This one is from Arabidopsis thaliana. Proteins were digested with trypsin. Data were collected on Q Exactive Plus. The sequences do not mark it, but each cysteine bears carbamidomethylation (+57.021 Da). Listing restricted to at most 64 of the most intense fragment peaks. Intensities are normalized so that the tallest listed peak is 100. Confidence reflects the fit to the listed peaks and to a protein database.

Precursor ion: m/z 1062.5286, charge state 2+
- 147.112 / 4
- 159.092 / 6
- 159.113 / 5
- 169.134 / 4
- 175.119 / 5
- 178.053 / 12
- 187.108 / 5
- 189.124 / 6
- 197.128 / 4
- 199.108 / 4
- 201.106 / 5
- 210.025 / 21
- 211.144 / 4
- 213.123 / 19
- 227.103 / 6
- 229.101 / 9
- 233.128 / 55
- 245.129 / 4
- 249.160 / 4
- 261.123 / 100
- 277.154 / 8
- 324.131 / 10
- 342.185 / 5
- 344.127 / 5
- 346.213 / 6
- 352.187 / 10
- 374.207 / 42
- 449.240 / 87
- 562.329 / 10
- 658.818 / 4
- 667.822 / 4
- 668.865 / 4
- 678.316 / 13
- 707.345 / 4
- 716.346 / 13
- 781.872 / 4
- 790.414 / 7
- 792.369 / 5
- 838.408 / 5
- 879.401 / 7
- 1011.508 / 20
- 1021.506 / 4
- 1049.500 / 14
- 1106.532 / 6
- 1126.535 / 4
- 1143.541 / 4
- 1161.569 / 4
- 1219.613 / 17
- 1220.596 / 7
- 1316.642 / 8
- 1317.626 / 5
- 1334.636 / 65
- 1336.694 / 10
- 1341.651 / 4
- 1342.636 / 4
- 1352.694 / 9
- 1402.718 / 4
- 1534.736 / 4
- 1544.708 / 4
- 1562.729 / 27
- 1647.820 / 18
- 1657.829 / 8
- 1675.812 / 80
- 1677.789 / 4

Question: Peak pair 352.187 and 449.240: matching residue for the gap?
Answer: gap=97.053; residue=proline (P); residue mass=97.053

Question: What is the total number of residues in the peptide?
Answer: Number of residues: 22.

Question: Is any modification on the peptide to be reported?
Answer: No, none.

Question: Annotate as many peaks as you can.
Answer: [(189.124, "y2"), (201.106, "int PM-CO"), (211.144, "int LP"), (229.101, "int PM"), (233.128, "int PY-CO"), (249.160, "int YL-CO"), (261.123, "int PY"), (277.154, "int YL"), (324.131, "b3"), (342.185, "int PML"), (344.127, "int DPM"), (352.187, "y3"), (374.207, "int LPY"), (449.240, "y4"), (562.329, "y5"), (658.818, "b15-H2O 2+"), (667.822, "b15 2+"), (678.316, "b7"), (707.345, "b16-H2O 2+"), (716.346, "b16 2+"), (781.872, "b17 2+"), (790.414, "y7"), (792.369, "b9"), (838.408, "b18 2+"), (879.401, "b10"), (1021.506, "a12"), (1049.500, "b12"), (1106.532, "b13"), (1219.613, "b14"), (1316.642, "b15-H2O"), (1334.636, "b15"), (1534.736, "a17"), (1544.708, "b17-H2O"), (1562.729, "b17"), (1647.820, "a18"), (1675.812, "b18")]

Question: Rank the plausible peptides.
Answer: HADPGSLGGSGLGLDPMLPYLG
P(correct): 99%
Next best: -